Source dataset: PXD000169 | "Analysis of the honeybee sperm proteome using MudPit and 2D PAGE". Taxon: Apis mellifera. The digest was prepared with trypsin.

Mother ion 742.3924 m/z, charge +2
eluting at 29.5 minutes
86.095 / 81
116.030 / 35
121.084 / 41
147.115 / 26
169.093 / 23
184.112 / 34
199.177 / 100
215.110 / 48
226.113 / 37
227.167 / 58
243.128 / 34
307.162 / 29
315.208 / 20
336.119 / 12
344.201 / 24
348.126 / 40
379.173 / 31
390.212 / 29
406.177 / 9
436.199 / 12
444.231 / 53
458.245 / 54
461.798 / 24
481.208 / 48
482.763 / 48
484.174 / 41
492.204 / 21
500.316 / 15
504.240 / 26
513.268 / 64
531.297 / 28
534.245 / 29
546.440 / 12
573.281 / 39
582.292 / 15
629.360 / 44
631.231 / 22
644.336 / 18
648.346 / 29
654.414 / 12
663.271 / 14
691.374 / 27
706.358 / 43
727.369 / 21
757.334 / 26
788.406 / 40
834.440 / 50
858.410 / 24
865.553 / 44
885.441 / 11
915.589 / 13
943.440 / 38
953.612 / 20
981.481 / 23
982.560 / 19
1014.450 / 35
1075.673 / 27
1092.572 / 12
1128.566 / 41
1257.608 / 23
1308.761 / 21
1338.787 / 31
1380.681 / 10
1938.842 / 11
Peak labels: y1 = 147.115 | y3 = 315.208 | y4 = 444.231 | y5 = 531.297 | y8 = 834.440 | y9 = 981.481 | y10 = 1128.566 | y11 = 1257.608 | b2 = 227.167 | y5-H2O = 513.268 | y6-NH3^2 = 307.162 | a2 = 199.177 | int EFFG = 481.208 | immonium L/I = 86.095
Candidates:
  LIEFFGFVSEAPK (99%)
PTMs: none
Chemical formula: C73H106N14O19
Theoretical neutral mass: 1482.7759 Da
Precursor mass error: -3.8 ppm
Explained intensity: 32%
Protein match: Uncharacterized protein LOC102654206 (102654206, A0A7M7GRQ1)
Location: 147-159
Taxon: Apis mellifera
Termini: one end was not made by the enzyme
Residues whose order the peaks leave open: G6-V8, A11-P12